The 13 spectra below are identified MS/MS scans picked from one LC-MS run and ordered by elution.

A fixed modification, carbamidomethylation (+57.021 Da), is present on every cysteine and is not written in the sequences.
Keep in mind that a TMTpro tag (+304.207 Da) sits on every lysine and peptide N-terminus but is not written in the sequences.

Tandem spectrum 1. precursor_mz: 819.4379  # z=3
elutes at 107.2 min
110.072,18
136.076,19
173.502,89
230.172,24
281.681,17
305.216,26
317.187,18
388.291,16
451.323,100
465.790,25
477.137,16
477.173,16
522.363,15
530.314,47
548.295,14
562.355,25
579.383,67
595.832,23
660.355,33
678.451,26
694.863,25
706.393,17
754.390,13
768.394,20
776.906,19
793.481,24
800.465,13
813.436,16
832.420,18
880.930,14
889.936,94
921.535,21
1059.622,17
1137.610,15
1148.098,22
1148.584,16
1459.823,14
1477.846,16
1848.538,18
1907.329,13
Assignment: RGDALIEMESEQDVQK
Confidence: almost certain, 99%
Competing matches: none
Chemical formula: C91[13C]14H176N24[15N]4O36S
Monoisotopic mass: 2455.2874 Da
Precursor mass error: +1.8 ppm
Matched intensity: 65%
Cleavages seen: 10 of 15
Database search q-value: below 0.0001
Order taken from the database: R1-D3, A4-I6, S10-E11
Annotation: 451.32 (y1) | 889.94 (b13²⁺) | 579.38 (y2) | 530.31 (b7²⁺) | 660.36 (b9²⁺) | 678.45 (y3) | 305.22 (cleaved tag) | 694.86 (b10-H2O²⁺) | 465.79 (b6²⁺) | 562.36 (y2-NH3) | 793.48 (y4) | 595.83 (b8²⁺) | 921.54 (y5) | 768.39 (b11²⁺) | 317.19 (b3²⁺) | 832.42 (b12²⁺) | 281.68 (y2-NH3²⁺) | 1059.62 (b7) | 813.44 (precursor-H2O³⁺) | 1137.61 (y7) | 880.93 (b13-H2O²⁺) | 800.47 (b5-NH3)

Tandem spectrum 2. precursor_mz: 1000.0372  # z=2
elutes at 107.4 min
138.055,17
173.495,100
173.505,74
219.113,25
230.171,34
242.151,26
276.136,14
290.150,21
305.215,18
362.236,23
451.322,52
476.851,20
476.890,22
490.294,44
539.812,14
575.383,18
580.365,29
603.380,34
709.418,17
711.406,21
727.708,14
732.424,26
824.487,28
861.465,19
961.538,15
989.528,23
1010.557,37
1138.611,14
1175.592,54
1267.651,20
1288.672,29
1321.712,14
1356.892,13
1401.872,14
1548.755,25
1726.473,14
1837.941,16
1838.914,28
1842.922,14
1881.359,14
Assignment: GQIEEQGELMEK
Confidence: almost certain, 99%
Competing matches: none
Chemical formula: C73[13C]14H145N17[15N]4O29S
Monoisotopic mass: 1998.0589 Da
Precursor mass error: +0.5 ppm
Matched intensity: 51%
Cleavages seen: 10 of 11
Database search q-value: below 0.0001
Order taken from the database: G7-E8
Annotation: 1175.59 (b8) | 451.32 (y1) | 490.29 (b2) | 1010.56 (y6) | 603.38 (b3) | 1288.67 (b9) | 580.37 (y2) | 824.49 (y4) | 732.42 (b4) | 242.15 (int. QI) | 1548.76 (b11) | 989.53 (b6) | 362.24 (b1) | 711.41 (y3) | 1267.65 (y8) | 861.47 (b5) | 575.38 (a3) | 305.22 (cleaved tag) | 1138.61 (y7)

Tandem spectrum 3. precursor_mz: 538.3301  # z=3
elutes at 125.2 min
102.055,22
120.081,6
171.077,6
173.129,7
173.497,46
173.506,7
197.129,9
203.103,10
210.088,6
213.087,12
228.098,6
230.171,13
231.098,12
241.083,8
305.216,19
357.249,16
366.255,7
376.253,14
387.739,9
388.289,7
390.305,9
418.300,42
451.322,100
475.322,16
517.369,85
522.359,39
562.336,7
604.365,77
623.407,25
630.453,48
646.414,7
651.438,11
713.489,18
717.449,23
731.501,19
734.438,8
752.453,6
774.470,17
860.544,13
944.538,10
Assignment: AVEIGTSLSK
Confidence: almost certain, 98%
Competing matches: none
Chemical formula: C59[13C]14H127N13[15N]4O22
Monoisotopic mass: 1611.9693 Da
Precursor mass error: -0.5 ppm
Matched intensity: 38%
Cleavages seen: 7 of 9
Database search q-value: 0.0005
Order taken from the database: T6-S7, L8-S9
Annotation: 451.32 (y1) | 604.37 (b3) | 717.45 (b4) | 102.06 (Imm-E) | 305.22 (cleaved tag) | 774.47 (b5) | 475.32 (b2) | 376.25 (b1) | 651.44 (y3) | 944.54 (b7-H2O)
Probably mixed in: LVITEETAK, 3+, precursor 538.00. Ions: 517.37 (b2) | 522.36 (y2) | 623.41 (y3) | 630.45 (b3) | 731.50 (b4) | 752.45 (y4) | 860.54 (b5)

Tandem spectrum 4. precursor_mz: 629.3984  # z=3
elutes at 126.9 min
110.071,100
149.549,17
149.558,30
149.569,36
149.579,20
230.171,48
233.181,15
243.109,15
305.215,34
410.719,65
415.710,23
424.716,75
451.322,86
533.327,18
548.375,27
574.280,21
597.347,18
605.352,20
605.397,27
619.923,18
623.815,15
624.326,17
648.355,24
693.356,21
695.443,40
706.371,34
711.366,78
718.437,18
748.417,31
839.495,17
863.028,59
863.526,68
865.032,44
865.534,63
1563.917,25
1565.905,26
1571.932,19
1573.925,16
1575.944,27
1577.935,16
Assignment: LDDKELLK
Confidence: highly likely, 90%
Competing matches: none
Chemical formula: C67[13C]21H151N13[15N]6O24
Monoisotopic mass: 1885.1706 Da
Precursor mass error: +1.5 ppm
Matched intensity: 16%
Cleavages seen: 4 of 7
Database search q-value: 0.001
Order taken from the database: L1-D2, K4-E5
Annotation: 451.32 (y1) | 305.22 (cleaved tag) | 648.36 (b3) | 605.35 (b5²⁺) | 619.92 (y5²⁺) | 718.44 (b7²⁺) | 533.33 (b2)

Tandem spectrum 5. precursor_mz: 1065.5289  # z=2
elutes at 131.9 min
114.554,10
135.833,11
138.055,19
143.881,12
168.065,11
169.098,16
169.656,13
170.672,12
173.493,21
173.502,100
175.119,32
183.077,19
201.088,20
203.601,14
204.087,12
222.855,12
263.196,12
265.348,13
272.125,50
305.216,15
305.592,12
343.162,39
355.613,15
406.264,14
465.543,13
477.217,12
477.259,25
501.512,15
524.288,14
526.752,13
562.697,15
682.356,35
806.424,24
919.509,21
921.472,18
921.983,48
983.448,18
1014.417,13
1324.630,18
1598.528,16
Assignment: TEAAEIVEGEDSAYSVR
Confidence: highly likely, 90%
Competing matches: none
Chemical formula: C84[13C]7H145N21[15N]2O35
Monoisotopic mass: 2129.0449 Da
Precursor mass error: -0.8 ppm
Matched intensity: 29%
Cleavages seen: 7 of 16
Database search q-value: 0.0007
Order taken from the database: E2-E5, V7-E8, G9-D11, S12-A13, Y14-V16
Annotation: 272.13 (int. EAA) | 682.36 (y6) | 175.12 (y1) | 806.42 (b5) | 919.51 (b6) | 983.45 (y9) | 1324.63 (y12) | 305.22 (cleaved tag) | 524.29 (y4) | 406.26 (b1)

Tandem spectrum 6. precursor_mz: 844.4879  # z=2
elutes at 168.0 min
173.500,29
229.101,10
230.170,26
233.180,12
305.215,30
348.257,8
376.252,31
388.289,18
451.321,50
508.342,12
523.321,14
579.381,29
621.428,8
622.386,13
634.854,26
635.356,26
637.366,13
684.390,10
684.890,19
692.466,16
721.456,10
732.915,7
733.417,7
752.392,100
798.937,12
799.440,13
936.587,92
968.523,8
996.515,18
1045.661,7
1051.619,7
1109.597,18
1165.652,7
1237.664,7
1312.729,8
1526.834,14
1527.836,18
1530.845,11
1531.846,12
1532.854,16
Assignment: AFNDPFIQK
Confidence: almost certain, 99%
Competing matches: none
Chemical formula: C67[13C]14H124N14[15N]4O20
Monoisotopic mass: 1686.9590 Da
Precursor mass error: +1.3 ppm
Matched intensity: 57%
Cleavages seen: 7 of 8
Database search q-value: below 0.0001
Order taken from the database: P5-F6
Annotation: 752.39 (b4) | 936.59 (y5) | 451.32 (y1) | 376.25 (b1) | 305.22 (cleaved tag) | 579.38 (y2) | 1109.60 (b7) | 996.52 (b6) | 692.47 (y3) | 523.32 (b2) | 637.37 (b3) | 1312.73 (y8) | 348.26 (a1) | 968.52 (a6) | 1237.66 (b8) | 1165.65 (y7) | 1051.62 (y6)

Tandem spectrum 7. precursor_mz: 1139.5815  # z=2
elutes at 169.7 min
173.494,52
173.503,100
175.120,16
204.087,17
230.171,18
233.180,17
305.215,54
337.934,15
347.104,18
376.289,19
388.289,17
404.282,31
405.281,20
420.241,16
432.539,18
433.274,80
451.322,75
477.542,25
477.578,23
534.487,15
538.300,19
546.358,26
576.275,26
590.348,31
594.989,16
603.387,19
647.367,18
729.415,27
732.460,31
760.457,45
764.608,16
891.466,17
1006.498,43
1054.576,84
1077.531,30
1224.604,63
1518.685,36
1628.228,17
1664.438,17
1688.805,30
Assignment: QLGCQDAFPEVYDK
Confidence: highly likely, 90%
Competing matches: none
Chemical formula: C89[13C]14H158N20[15N]4O31S
Monoisotopic mass: 2277.1597 Da
Precursor mass error: -4.9 ppm
Matched intensity: 41%
Cleavages seen: 8 of 13
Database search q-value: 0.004
Order taken from the database: G3-Q5, P9-V11, Y12-D13
Annotation: 1054.58 (y6) | 433.27 (b1) | 451.32 (y1) | 1224.60 (b8) | 305.22 (cleaved tag) | 1006.50 (b6) | 1077.53 (b7) | 729.42 (y3) | 546.36 (b2) | 405.28 (a1) | 891.47 (b5)

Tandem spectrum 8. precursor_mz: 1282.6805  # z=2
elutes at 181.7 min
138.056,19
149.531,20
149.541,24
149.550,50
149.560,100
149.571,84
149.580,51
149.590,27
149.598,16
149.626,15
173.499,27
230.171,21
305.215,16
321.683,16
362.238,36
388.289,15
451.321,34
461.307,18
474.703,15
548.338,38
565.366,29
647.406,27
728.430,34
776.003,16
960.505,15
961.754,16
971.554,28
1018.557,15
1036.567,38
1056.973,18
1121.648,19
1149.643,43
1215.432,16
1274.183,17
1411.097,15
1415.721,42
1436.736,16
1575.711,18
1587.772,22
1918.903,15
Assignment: GVSVSSGTGLPDMTGSVYNK
Confidence: almost certain, 99%
Competing matches: none
Chemical formula: C98[13C]14H184N24[15N]4O37S
Monoisotopic mass: 2563.3449 Da
Precursor mass error: +0.6 ppm
Matched intensity: 39%
Cleavages seen: 10 of 19
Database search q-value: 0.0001
Order taken from the database: S5-G9, P11-T14, G15-V17
Annotation: 1149.64 (b10) | 1415.72 (y10) | 548.34 (b3) | 1036.57 (b9) | 362.24 (b1) | 728.43 (y3) | 451.32 (y1) | 565.37 (y2) | 971.55 (y6) | 647.41 (b4) | 1121.65 (a10) | 461.31 (b2) | 1274.18 (precursor-NH3²⁺) | 305.22 (cleaved tag) | 1018.56 (b9-H2O)

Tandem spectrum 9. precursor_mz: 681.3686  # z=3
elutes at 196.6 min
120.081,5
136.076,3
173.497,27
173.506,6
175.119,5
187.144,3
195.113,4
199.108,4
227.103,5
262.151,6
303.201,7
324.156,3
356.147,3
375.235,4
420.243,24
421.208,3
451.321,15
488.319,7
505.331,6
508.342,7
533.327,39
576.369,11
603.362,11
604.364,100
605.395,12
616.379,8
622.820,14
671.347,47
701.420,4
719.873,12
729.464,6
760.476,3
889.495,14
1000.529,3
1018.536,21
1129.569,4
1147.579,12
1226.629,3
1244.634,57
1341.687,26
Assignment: DLAPPPEECLQLISR
Confidence: almost certain, 99%
Competing matches: none
Chemical formula: C83[13C]7H149N21[15N]2O28S
Monoisotopic mass: 2041.0839 Da
Precursor mass error: +0.1 ppm
Matched intensity: 82%
Cleavages seen: 14 of 14
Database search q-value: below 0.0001
Order taken from the database: none
Annotation: 604.36 (b3) | 1244.63 (y10) | 671.35 (y11²⁺) | 533.33 (b2) | 1341.69 (y11) | 420.24 (b1) | 1018.54 (y8) | 889.50 (y7) | 622.82 (y10²⁺) | 1147.58 (y9) | 719.87 (y12²⁺) | 576.37 (a3) | 616.38 (y5) | 488.32 (y4) | 729.46 (y6) | 262.15 (y2) | 505.33 (a2) | 175.12 (y1) | 227.10 (int. PE) | 701.42 (b4) | 199.11 (int. PE-CO) | 375.24 (y3) | 1129.57 (y9-H2O) | 195.11 (int. PP) | 356.15 (int. PEE) | 1000.53 (y8-H2O) | 421.21 (int. PPPE) | 324.16 (int. PPE) | 1226.63 (y10-H2O)

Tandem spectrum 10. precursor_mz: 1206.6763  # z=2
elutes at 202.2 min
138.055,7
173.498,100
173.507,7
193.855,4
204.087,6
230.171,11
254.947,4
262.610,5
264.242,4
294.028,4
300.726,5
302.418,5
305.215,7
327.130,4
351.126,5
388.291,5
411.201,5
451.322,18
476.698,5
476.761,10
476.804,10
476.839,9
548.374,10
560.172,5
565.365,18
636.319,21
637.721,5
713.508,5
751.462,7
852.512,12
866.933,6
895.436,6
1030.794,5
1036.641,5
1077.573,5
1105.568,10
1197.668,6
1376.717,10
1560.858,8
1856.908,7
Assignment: SEDTTGPITGLALTSVNK
Confidence: highly likely, 90%
Competing matches: none
Chemical formula: C92[13C]14H180N22[15N]4O36
Monoisotopic mass: 2411.3405 Da
Precursor mass error: -1.0 ppm
Matched intensity: 34%
Cleavages seen: 8 of 17
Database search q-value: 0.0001
Order taken from the database: S1-D3, T4-G6, P7-I8, T9-L11, A12-L13, S15-V16
Annotation: 636.32 (b3) | 565.37 (y2) | 451.32 (y1) | 852.51 (y5) | 1376.72 (b11) | 1105.57 (b8) | 1560.86 (b13) | 305.22 (cleaved tag) | 751.46 (y4) | 895.44 (b6) | 1197.67 (precursor-H2O²⁺) | 1036.64 (y7) | 1077.57 (a8)

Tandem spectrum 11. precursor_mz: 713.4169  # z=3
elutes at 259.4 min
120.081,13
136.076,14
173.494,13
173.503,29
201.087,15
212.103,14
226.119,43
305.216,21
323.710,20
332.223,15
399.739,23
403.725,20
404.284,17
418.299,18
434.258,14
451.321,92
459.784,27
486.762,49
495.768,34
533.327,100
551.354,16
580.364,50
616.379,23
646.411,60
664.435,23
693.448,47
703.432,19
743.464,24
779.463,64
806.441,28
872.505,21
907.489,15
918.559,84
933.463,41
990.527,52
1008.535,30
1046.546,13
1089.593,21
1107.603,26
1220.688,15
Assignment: LDLCTTVLPQIEK
Confidence: almost certain, 99%
Competing matches: none
Chemical formula: C83[13C]14H166N18[15N]4O28S
Monoisotopic mass: 2137.2314 Da
Precursor mass error: -1.2 ppm
Matched intensity: 60%
Cleavages seen: 11 of 12
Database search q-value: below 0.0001
Order taken from the database: P9-Q10
Annotation: 533.33 (b2) | 451.32 (y1) | 918.56 (y5) | 646.41 (b3) | 990.53 (b6-H2O) | 580.36 (y2) | 693.45 (y3) | 226.12 (int. PQ) | 1008.54 (b6) | 806.44 (b4) | 459.78 (y5²⁺) | 1107.60 (b7) | 616.38 (y8²⁺) | 305.22 (cleaved tag) | 1089.59 (b7-H2O) | 418.30 (b1) | 1220.69 (b8) | 907.49 (b5)

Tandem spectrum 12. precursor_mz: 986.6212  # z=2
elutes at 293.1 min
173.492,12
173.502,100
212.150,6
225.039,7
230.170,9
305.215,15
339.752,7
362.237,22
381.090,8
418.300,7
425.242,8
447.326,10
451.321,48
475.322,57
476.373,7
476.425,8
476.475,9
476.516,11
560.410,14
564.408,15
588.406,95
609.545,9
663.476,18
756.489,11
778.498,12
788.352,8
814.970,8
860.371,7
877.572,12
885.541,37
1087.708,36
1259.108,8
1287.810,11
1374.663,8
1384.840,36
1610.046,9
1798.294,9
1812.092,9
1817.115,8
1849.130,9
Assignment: GLLPAEPIVDVLK
Confidence: almost certain, 99%
Competing matches: none
Chemical formula: C80[13C]14H160N16[15N]4O24
Monoisotopic mass: 1971.2265 Da
Precursor mass error: +0.7 ppm
Matched intensity: 59%
Cleavages seen: 9 of 12
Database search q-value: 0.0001
Order taken from the database: P4-E6, P7-I8
Annotation: 588.41 (b3) | 475.32 (b2) | 451.32 (y1) | 885.54 (b6) | 1384.84 (y10) | 1087.71 (y7) | 362.24 (b1) | 663.48 (y3) | 305.22 (cleaved tag) | 564.41 (y2) | 560.41 (a3) | 877.57 (y5) | 778.50 (y4) | 447.33 (a2) | 425.24 (int. PIVD)

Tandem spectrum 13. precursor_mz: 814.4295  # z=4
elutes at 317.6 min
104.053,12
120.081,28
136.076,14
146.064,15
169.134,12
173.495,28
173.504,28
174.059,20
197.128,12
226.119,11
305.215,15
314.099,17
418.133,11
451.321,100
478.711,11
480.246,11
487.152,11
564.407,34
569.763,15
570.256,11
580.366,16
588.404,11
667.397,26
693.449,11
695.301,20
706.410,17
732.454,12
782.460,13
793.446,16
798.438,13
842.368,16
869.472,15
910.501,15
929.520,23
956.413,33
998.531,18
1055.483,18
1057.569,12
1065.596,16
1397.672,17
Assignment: DDCFNVTLQPPVGELLSPVAMSEK
Confidence: highly likely, 90%
Competing matches: none
Chemical formula: C131[13C]14H234N30[15N]4O45S2
Monoisotopic mass: 3253.6860 Da
Precursor mass error: +0.9 ppm
Matched intensity: 55%
Cleavages seen: 11 of 23
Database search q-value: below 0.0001
Order taken from the database: D1-C3, T7-Q9, P10-S17, P18-V19
Annotation: 451.32 (y1) | 956.41 (b5) | 120.08 (Imm-F) | 667.40 (y3) | 929.52 (y15²⁺) | 695.30 (b3) | 1055.48 (b6) | 1397.67 (b9) | 842.37 (b4) | 1065.60 (y7) | 580.37 (y2) | 305.22 (cleaved tag) | 869.47 (y5) | 798.44 (y4) | 197.13 (int. PV) | 104.05 (Imm-M) | 169.13 (int. PV-CO) | 226.12 (int. QP) | 480.25 (int. PPVGE)

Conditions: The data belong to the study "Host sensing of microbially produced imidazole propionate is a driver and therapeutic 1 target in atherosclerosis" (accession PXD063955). Source organism: Mus musculus. The proteins had been digested by trypsin. Instrument used: Orbitrap Fusion. Fragmentation used: HCD.